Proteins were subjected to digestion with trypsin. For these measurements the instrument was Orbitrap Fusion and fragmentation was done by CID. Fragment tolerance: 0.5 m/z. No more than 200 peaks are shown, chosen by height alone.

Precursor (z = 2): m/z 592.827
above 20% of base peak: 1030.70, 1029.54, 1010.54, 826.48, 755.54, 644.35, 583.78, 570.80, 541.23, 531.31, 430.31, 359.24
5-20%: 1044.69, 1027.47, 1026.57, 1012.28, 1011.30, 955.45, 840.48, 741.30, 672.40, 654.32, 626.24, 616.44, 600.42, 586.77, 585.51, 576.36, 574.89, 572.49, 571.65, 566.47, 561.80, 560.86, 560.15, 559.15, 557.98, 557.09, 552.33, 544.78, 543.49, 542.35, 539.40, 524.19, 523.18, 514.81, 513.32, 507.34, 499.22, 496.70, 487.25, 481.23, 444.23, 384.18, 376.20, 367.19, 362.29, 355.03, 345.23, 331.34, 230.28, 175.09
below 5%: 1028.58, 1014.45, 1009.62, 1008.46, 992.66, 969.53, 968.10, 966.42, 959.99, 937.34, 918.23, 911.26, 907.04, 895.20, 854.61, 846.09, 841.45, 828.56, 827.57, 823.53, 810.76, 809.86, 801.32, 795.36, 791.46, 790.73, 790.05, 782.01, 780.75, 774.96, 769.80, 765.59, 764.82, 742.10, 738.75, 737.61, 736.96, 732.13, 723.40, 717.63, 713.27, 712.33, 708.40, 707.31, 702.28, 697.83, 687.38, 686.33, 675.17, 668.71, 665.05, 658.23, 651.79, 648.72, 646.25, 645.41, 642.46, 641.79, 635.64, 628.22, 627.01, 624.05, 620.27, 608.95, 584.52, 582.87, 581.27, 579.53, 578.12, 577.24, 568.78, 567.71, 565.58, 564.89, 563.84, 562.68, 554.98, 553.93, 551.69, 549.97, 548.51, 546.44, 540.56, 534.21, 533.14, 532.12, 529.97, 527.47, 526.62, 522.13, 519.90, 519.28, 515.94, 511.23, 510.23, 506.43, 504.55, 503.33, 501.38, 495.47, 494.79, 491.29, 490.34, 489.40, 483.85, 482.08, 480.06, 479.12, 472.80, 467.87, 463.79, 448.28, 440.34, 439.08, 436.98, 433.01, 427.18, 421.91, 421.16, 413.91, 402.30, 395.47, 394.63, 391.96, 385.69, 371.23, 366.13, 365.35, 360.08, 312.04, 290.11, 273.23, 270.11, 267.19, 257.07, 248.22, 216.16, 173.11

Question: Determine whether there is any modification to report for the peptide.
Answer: Yes. On the peptide: a TMT 6/10/11-plex tag on the N-terminus.

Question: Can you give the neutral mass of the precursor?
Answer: 1183.639 Da, from (m/z − 1.00728) × 2.

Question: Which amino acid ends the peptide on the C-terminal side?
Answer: It is arginine (R).

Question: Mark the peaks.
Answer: 175.09 -> y1 | 331.34 -> a1 | 359.24 -> b1 | 360.08 -> b1 13C | 402.30 -> a2 | 427.18 -> y4-NH3 | 430.31 -> b2 | 444.23 -> y4 | 503.33 -> a3 | 513.32 -> b3-H2O | 531.31 -> b3 | 532.12 -> b3 13C | 541.23 -> y5 | 542.35 -> y5 13C | 583.78 -> precursor-H2O²⁺ | 616.44 -> a4 | 644.35 -> b4 | 645.41 -> b4 13C | 654.32 -> y6 | 723.40 -> b5-H2O | 741.30 -> b5 | 755.54 -> y7 | 826.48 -> y8 | 827.57 -> y8 13C | 1010.54 -> b8

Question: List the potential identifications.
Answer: [TMT6plex]-EATLPPGDR, confident, 99%

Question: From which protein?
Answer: Uncharacterized protein (PAPYR_3497, A0ABQ8UMQ0), residues 13 to 21.